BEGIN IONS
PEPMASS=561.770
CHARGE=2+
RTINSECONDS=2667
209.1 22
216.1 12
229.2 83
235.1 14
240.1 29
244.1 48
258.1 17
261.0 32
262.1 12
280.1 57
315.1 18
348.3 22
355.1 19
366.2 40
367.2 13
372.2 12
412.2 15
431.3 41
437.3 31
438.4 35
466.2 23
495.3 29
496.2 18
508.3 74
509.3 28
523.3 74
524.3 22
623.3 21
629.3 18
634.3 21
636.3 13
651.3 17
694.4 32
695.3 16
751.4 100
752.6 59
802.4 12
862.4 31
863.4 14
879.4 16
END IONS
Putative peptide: GGEQGWAAHPL
ID confidence: 0.99
Other possibilities: nothing close
Molecular formula: C50H71N15O15 | Explained intensity: 44% | Bonds covered: 7 of 10 | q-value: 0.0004 | Observed mass: 1121.525 Da
Peaks accounted for: 229.2 (y2 +PL) | 366.2 (y3 +H) | 437.3 (y4 +A) | 508.3 (y5 +A) | 694.4 (y6 +W) | 751.4 (y7 +G) | 879.4 (y8 +Q) | 244.1 (b3 +GGE) | 372.2 (b4 +Q) | 355.1 (b4-NH3) | 412.2 (b5-NH3) | 216.1 (a3) | 367.2 (y3 M+1) | 509.3 (y5 M+1) | 695.3 (y6 M+1)

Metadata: Origin (species): Arabidopsis thaliana. Recorded for this sample: genotype: DCS6 overexpression (YFP tag); treatment: immunoprecipitation bait DCS6 (YFP tag). Proteolysis was carried out with trypsin. These are HCD spectra acquired on Orbitrap Fusion. Low-resolution MS/MS; allow 0.5 m/z on fragment masses.